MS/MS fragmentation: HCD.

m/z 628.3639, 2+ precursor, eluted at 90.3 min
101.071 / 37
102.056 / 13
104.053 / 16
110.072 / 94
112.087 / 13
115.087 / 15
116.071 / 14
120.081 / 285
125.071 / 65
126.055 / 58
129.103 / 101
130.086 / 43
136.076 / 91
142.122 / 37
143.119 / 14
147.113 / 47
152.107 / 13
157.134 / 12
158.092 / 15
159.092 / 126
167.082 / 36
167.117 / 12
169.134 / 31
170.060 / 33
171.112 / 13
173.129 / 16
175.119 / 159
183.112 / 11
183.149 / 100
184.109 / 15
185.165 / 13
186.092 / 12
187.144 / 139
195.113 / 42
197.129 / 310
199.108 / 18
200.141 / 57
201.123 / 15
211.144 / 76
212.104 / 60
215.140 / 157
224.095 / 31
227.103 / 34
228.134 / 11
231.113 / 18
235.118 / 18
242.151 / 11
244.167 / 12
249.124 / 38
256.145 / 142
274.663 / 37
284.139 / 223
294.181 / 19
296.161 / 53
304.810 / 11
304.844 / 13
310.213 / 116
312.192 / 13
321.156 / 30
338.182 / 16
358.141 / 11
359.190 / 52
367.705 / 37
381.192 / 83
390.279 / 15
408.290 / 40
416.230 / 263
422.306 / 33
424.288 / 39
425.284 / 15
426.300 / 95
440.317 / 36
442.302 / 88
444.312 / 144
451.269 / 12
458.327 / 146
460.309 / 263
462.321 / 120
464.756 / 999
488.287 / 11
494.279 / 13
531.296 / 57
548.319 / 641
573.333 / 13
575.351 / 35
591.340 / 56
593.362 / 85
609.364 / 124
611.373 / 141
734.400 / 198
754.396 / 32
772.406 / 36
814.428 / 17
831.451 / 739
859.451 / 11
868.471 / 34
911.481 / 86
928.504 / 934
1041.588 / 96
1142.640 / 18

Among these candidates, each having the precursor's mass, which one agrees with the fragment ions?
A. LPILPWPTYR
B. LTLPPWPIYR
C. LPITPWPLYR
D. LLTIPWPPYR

LTLPPWPIYR, candidate B.

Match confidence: near certain
What each peak is: imm(R-NH3) (112.087); imm(Y) (136.076); y1-NH3 (158.092); imm(W) (159.092); int(PP-CO) (167.117); y1 (175.119); int(LP-CO) (183.149); a2 (187.144); int(PP) (195.113); b2-H2O (197.129); int(LP) (211.144); b2 (215.140); int(PW-CO) (256.145); int(PW) (284.139); int(TLP-H2O) (294.181); b3-H2O (310.213); int(TLP) (312.192); y2-NH3 (321.156); y2 (338.182); y5-NH3++ (359.190); y5++ (367.705); int(PPW) (381.192); y6++ (416.230); y3 (451.269); y7++ (464.756); int(LPPW) (494.279); y4-NH3 (531.296); y4 (548.319); y5 (734.400); int(PPWPIY) (754.396); y6-NH3 (814.428); y6 (831.451); y7-NH3 (911.481); y7 (928.504); y8 (1041.588); y9 (1142.640)